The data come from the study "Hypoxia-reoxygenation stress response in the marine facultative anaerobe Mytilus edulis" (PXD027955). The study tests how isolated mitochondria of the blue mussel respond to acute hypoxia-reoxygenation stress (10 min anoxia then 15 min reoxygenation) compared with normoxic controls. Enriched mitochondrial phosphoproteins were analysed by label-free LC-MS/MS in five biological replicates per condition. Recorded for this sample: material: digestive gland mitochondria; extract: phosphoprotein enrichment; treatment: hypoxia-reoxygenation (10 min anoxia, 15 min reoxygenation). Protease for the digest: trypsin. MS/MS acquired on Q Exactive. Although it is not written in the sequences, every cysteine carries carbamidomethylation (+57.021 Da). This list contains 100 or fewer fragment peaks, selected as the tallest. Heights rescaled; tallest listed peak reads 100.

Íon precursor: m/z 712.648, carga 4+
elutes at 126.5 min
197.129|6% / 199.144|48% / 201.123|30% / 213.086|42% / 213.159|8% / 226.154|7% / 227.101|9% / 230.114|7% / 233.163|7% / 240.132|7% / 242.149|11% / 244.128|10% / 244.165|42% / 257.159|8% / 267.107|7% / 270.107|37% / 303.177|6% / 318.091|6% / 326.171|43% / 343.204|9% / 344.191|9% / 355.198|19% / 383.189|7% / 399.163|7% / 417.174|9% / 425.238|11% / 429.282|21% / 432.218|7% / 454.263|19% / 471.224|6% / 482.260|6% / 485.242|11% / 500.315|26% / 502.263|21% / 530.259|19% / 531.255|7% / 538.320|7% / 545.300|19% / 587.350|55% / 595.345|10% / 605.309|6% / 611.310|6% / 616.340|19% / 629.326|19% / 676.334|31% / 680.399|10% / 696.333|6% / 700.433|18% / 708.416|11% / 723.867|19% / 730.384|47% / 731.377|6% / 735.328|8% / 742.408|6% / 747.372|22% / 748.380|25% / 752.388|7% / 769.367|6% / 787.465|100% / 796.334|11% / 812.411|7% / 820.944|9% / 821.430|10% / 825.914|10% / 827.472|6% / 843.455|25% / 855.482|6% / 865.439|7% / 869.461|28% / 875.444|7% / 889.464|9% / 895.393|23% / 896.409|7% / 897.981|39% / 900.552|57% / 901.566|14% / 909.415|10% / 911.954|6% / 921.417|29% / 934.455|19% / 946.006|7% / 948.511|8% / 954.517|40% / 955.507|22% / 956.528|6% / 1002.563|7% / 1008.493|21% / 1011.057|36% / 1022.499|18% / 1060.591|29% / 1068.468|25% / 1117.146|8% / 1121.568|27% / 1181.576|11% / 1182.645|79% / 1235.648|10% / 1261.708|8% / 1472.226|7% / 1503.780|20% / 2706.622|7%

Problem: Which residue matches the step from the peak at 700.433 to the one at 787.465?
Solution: With a residue mass of 87.032, serine (S) matches the gap of 87.032.

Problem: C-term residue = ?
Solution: K = lysine.

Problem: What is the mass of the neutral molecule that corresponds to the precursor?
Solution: Computed: 2846.563 Da. Method: (m/z − 1.00728) × 4.

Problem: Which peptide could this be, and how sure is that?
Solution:
1. VVFGPDLVILGPHENFNVLSLSAGKPK | 99%

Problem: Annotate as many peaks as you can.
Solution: y2 at 244.165, y4 at 429.282, y5 at 500.315, y6 at 587.350, y7 at 700.433, y8 at 787.465, y9 at 900.552, y15^2 at 820.944, y16^2 at 869.461, y17^2 at 897.981, y18^2 at 954.517, y19^2 at 1011.057, y20^2 at 1060.591, y21^2 at 1117.146, b2 at 199.144, b8 at 827.472, y2-H2O at 226.154, y5-NH3^2 at 242.149, y17-NH3^2 at 889.464, y18-NH3^2 at 946.006, y19-NH3^2 at 1002.563, internal AGK at 257.159, internal GPD at 270.107, internal PDL at 326.171, internal SAGK at 344.191, internal GPDL at 383.189, internal FGPD at 417.174, internal PDLV at 425.238, internal PDLVI at 538.320

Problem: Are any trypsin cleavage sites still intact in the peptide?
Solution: No, none.

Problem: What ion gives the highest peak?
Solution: The m/z 787.465 peak is y8, meaning the last 8 residues (SLSAGKPK), charge 1+.

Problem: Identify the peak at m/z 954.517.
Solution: That's y18^2 at m/z 954.517, in other words the last 18 residues (LGPHENFNVLSLSAGKPK), charge 2+.

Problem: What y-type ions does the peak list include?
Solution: y2, y4, y5, y6, y7, y8, y9, y15, y16, y17, y18, y19, y20 and y21.